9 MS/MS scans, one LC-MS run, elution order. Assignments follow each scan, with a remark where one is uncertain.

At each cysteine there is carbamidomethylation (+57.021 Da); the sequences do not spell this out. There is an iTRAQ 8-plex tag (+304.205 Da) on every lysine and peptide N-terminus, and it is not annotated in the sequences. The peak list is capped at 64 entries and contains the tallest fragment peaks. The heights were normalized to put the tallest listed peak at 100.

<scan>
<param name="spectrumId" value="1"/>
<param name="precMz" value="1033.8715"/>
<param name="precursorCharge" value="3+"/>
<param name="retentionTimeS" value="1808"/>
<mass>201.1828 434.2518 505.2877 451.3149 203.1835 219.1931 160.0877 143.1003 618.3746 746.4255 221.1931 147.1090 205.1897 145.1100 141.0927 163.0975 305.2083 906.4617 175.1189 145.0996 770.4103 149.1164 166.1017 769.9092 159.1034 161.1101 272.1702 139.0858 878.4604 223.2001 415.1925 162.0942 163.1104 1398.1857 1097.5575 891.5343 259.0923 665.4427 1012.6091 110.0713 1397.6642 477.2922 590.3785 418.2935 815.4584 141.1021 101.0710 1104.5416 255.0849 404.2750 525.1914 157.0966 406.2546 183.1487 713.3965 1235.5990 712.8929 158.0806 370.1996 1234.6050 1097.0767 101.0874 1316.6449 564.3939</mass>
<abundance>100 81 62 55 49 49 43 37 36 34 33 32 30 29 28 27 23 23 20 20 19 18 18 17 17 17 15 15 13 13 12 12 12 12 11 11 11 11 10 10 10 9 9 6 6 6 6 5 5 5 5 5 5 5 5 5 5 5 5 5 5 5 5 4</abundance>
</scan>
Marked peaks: y1 at 451.3149, y2 at 564.3939, y3 at 665.4427, y5 at 891.5343, y11(2+) at 769.9092, y17(2+) at 1097.0767, b1 at 434.2518, b2 at 505.2877, b3 at 618.3746, b4 at 746.4255, b5 at 906.4617, b17(2+) at 1104.5416, a1 at 406.2546, a2 at 477.2922, a3 at 590.3785, a5 at 878.4604, immonium Q at 101.0710, tag ion at 305.2083, y11(2+) iso1 at 770.4103
Assignment: EALQCPTLVEDDRTGMSPETLK via the M+1 peak (confidence 90%)
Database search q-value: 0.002 | Precursor neutral mass: 3098.593 Da (M+1 peak)

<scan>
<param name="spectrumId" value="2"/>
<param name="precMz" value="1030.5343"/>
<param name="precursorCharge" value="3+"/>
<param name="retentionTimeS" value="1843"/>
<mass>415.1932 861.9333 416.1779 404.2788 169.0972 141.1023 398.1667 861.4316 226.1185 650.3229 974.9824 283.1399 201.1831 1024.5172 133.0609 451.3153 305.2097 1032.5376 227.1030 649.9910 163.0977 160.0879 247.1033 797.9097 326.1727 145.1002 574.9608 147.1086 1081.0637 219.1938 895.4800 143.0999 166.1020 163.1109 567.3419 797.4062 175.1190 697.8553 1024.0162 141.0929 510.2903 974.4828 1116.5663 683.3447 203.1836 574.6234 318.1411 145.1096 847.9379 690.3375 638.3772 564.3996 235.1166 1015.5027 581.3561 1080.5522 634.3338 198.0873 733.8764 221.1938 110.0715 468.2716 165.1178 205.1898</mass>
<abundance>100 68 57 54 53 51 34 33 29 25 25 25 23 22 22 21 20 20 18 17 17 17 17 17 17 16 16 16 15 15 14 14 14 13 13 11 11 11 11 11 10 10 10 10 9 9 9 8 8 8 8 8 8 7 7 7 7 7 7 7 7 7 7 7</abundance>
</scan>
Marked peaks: y1 at 133.0609, y3 at 247.1033, y4 at 318.1411, y5 at 415.1932, b1 at 404.2788, b2 at 567.3419, b3 at 638.3772, b6 at 895.4800, b7 at 1032.5376, b10(2+) at 697.8553, b12(2+) at 797.4062, b13(2+) at 861.4316, b15(2+) at 974.4828, b16(2+) at 1024.0162, b17(2+) at 1080.5522, y5-NH3 at 398.1667, b16-NH3(2+) at 1015.5027, int(PAG) at 226.1185, int(PAGG) at 283.1399, int(PEV) at 326.1727, int(PEVLA) at 510.2903, immonium H at 110.0715, tag ion at 305.2097, b12(2+) iso1 at 797.9097, b13(2+) iso1 at 861.9333, b15(2+) iso1 at 974.9824, b16(2+) iso1 at 1024.5172
Assignment: VYAGAEHPHQAQQPEVLAINTIPAGGN via the M+3 peak (confidence 45%) / VYAGAEHPHQAQQPEVLAIN(deam)TIPAGGN via the M+2 peak (confidence 35%) / VYAGAEHPHQAQQ(deam)PEVLAINTIPAGGN via the M+2 peak (confidence 10%)
The extra dalton could be deamidation or an isotope peak.
Precursor neutral mass: 3088.581 Da (M+3 peak)

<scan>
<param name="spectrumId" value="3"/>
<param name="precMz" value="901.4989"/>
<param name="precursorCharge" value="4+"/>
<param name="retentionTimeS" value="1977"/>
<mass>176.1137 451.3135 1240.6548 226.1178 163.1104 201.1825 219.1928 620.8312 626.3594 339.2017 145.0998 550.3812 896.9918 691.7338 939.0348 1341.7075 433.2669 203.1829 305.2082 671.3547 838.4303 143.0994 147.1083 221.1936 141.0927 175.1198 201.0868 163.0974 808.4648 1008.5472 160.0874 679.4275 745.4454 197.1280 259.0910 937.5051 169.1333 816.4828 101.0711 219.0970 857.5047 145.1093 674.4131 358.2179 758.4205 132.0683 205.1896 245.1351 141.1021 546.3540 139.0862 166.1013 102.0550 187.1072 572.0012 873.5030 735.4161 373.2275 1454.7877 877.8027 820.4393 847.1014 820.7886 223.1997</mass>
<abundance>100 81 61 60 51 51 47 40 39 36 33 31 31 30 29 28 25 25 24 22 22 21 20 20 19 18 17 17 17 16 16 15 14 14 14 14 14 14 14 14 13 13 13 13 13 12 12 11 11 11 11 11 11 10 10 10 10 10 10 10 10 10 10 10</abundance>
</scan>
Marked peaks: y1 at 451.3135, y2 at 550.3812, y3 at 679.4275, y4 at 808.4648, y5 at 937.5051, y6 at 1008.5472, b1 at 433.2669, b2 at 546.3540, b3 at 674.4131, b4 at 745.4454, b5 at 816.4828, b6 at 873.5030, b11-H2O(2+) at 857.5047, b12-H2O(2+) at 939.0348, parent-NH3(4+) at 896.9918, immonium Q at 101.0711, immonium E at 102.0550, tag ion at 305.2082
Assignment: QLQAAGLTPDKYPVMSVSVAEEEVK via the M+1 peak (confidence 99%)
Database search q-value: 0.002 | Precursor neutral mass: 3601.966 Da (M+1 peak)

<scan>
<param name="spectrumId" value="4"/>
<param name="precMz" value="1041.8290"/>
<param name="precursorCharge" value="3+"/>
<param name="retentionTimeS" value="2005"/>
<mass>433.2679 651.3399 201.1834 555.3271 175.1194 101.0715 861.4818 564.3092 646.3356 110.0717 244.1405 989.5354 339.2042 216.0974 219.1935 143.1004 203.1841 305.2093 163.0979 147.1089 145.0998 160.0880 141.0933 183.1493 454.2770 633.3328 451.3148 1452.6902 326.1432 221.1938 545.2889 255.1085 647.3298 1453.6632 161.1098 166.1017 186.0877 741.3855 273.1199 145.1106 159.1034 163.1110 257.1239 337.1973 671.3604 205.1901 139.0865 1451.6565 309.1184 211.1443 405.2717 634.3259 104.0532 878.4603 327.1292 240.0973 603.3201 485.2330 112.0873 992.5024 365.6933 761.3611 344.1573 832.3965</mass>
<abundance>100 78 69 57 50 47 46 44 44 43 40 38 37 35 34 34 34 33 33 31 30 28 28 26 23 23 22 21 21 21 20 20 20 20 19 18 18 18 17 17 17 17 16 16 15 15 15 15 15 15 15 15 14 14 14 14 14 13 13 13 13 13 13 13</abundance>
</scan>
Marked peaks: y1 at 175.1194, y4 at 545.2889, y5 at 646.3356, y6 at 761.3611, y7 at 832.3965, y8(2+) at 485.2330, y11(2+) at 634.3259, b1 at 433.2679, b2 at 564.3092, b3 at 651.3399, b5 at 861.4818, b6 at 989.5354, b3-H2O at 633.3328, a1 at 405.2717, int(QQS-H2O) at 326.1432, int(PLQ) at 339.2042, int(QQS) at 344.1573, immonium Q at 101.0715, immonium M at 104.0532, immonium H at 110.0717, immonium R-NH3 at 112.0873
Assignment: QMSPLQQSQVM(ox)CDLANHADTPICR via the M+3 peak (confidence 80%) / QMSPLQQSQVM(ox)CDLAN(deam)HADTPICR via the M+2 peak (confidence 20%)
The extra dalton could be deamidation or an isotope peak.
Precursor neutral mass: 3122.465 Da (M+3 peak)

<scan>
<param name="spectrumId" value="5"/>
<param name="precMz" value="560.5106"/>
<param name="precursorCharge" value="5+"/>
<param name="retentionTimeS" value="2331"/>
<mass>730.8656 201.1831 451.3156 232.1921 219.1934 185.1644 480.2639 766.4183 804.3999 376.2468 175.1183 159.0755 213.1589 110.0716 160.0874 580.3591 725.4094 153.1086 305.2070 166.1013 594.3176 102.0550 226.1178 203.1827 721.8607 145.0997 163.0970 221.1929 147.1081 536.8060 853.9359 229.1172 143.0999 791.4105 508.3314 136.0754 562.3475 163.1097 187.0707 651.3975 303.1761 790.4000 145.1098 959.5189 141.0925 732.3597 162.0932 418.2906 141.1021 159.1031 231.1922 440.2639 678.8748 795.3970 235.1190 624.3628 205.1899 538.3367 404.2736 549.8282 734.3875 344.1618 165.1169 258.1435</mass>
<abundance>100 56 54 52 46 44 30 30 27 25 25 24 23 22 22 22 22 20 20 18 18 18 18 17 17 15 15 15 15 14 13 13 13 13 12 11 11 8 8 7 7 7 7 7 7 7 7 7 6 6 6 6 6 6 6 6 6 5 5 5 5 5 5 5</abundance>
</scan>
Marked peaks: y1 at 451.3156, y2 at 580.3591, y3 at 651.3975, y4 at 766.4183, b1 at 376.2468, b3 at 624.3628, b4 at 725.4094, b6 at 959.5189, b6(2+) at 480.2639, b7(2+) at 536.8060, b8(2+) at 594.3176, b11(2+) at 730.8656, b12(2+) at 804.3999, b13(2+) at 853.9359, y2-H2O at 562.3475, b11-H2O(2+) at 721.8607, b12-H2O(2+) at 795.3970, immonium E at 102.0550, immonium H at 110.0716
Assignment: ATFTPHLDTGDFVIVIN(deam)AEK via the M+1 peak (confidence 90%)
Precursor neutral mass: 2797.517 Da (M+1 peak)

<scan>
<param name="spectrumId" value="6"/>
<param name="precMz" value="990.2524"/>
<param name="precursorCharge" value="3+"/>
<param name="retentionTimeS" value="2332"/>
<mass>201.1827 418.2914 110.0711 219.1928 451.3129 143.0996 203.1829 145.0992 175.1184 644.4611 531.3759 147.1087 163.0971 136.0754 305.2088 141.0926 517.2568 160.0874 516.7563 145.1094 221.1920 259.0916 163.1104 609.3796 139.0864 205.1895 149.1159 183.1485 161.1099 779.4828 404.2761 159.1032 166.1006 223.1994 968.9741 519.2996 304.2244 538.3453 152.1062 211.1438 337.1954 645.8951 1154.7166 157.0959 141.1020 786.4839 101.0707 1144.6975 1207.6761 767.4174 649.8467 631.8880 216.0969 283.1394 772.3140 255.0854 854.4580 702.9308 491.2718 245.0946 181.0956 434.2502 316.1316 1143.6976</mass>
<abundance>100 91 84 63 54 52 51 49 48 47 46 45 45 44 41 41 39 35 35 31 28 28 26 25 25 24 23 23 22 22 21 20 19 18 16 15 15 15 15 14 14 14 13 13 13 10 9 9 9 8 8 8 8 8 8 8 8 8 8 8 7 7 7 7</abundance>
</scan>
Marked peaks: y1 at 451.3129, y2 at 538.3453, y3 at 609.3796, y5 at 779.4828, y9 at 1207.6761, b1 at 418.2914, b2 at 531.3759, b3 at 644.4611, b9(2+) at 645.8951, y9-CH4SO at 1143.6976, int(PAN) at 283.1394, int(PM(ox)A) at 316.1316, immonium H at 110.0711, tag ion at 305.2088, y9-CH4SO iso1 at 1144.6975
Assignment: LIIPANINHLNLEPM(ox)AIGIASK via the M+2 peak (confidence 75%)
Precursor neutral mass: 2967.735 Da (M+2 peak)

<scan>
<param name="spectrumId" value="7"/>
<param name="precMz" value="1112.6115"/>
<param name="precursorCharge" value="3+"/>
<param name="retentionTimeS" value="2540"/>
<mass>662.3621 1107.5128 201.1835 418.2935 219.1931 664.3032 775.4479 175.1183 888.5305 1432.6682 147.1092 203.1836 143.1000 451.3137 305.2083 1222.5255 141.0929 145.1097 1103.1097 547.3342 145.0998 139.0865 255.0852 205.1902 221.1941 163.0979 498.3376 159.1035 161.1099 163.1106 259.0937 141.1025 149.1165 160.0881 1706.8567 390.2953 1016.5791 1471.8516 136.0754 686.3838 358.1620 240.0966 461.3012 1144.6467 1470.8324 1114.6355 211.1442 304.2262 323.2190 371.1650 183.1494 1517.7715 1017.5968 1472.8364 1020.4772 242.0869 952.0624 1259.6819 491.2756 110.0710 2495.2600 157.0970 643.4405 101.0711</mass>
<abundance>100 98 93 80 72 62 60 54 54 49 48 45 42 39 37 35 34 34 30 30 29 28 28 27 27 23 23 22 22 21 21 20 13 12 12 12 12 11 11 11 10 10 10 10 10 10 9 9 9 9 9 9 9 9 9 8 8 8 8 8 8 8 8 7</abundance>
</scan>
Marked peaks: y1 at 175.1183, y5 at 664.3032, y9 at 1020.4772, y10 at 1107.5128, y11 at 1222.5255, y13 at 1432.6682, b1 at 418.2935, b2 at 547.3342, b3 at 662.3621, b4 at 775.4479, b5 at 888.5305, b6 at 1016.5791, b7 at 1144.6467, b10 at 1470.8324, b11(2+) at 952.0624, b14(2+) at 1114.6355, a1 at 390.2953, int(PI-CO) at 183.1494, int(PI) at 211.1442, int(QQN) at 371.1650, int(KPI) at 643.4405, immonium Q at 101.0711, tag ion at 305.2083
Assignment: LEDIIQQNLVKPIDSLAGDSELCR via the M+1 peak (confidence 98%)
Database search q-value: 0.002 | Precursor neutral mass: 3334.813 Da (M+1 peak)

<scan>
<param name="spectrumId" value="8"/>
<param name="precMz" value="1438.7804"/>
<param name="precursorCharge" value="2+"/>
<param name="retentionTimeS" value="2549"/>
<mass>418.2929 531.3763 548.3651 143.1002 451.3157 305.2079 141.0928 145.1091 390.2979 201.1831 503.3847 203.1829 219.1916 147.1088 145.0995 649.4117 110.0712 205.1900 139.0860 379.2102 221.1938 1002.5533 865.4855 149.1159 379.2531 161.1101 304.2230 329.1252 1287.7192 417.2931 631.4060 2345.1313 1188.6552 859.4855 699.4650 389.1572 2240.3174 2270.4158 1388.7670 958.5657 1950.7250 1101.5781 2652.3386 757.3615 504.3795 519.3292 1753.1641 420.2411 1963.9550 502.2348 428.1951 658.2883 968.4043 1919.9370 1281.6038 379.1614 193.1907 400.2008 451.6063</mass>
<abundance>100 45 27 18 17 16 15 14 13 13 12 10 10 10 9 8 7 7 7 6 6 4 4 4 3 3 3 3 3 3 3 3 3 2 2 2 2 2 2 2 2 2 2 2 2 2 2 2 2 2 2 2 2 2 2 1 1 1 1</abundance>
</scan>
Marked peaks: y1 at 451.3157, y2 at 548.3651, y3 at 649.4117, y5 at 865.4855, y6 at 1002.5533, y19 at 2345.1313, b1 at 418.2929, b2 at 531.3763, b4 at 699.4650, b5 at 859.4855, b6 at 958.5657, b8 at 1188.6552, b9 at 1287.7192, y3-H2O at 631.4060, a1 at 390.2979, a2 at 503.3847, int(PAC) at 329.1252, int(PACV) at 428.1951, immonium H at 110.0712, tag ion at 305.2079
Assignment: LLPACVTEVAEGMVVHTDTPK via the M+1 peak (confidence 99%)
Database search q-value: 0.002 | Precursor neutral mass: 2875.546 Da (M+1 peak)

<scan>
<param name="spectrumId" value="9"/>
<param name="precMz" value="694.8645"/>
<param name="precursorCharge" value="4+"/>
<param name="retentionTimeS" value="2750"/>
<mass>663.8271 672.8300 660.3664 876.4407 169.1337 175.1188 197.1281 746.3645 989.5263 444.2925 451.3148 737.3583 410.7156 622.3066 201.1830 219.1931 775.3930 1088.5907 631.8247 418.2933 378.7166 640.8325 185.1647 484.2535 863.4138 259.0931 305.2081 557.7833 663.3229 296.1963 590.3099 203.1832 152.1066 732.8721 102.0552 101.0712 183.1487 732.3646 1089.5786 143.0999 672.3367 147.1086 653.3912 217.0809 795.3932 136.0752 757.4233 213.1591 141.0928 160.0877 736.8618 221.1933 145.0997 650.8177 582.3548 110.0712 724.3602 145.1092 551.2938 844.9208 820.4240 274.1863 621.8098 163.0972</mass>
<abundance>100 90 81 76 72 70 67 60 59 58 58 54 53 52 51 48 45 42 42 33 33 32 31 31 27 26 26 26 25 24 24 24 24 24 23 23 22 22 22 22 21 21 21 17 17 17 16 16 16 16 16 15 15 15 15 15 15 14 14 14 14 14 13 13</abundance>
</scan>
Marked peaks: y1 at 175.1188, y2 at 274.1863, y4 at 444.2925, y6 at 660.3664, y7 at 775.3930, y8 at 876.4407, y9 at 989.5263, y10 at 1088.5907, b4 at 820.4240, b4(2+) at 410.7156, b5(2+) at 484.2535, b6(2+) at 557.7833, b7(2+) at 622.3066, b8(2+) at 672.8300, b9(2+) at 746.3645, b8-H2O(2+) at 663.8271, b9-H2O(2+) at 737.3583, int(PV-CO) at 169.1337, int(VL-CO) at 185.1647, int(PV) at 197.1281, int(VL) at 213.1591, int(TD) at 217.0809, int(PVV) at 296.1963, immonium E at 102.0552
Assignment: RM(ox)PN(deam)FFETFPVVLTDSEGIVR via the M+1 peak (confidence 90%)
Precursor neutral mass: 2775.429 Da (M+1 peak)

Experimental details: The sample was obtained from Microcystis aeruginosa. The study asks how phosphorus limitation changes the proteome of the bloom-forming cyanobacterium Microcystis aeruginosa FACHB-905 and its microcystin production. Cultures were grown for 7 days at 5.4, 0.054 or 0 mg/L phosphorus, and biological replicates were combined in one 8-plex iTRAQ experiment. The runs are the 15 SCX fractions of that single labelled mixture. Recorded for this sample: strain: FACHB-905; material: cells; medium: BG-11 with varied phosphorus; time: 7 days; mixed conditions: phosphorus 5.4 mg/L (2 replicates), 0.054 mg/L (3 replicates), 0 mg/L (3 replicates); fraction: SCX fraction 9. The digest was prepared with trypsin. Mass spectrometer: Q Exactive HF. Fragmentation method: HCD.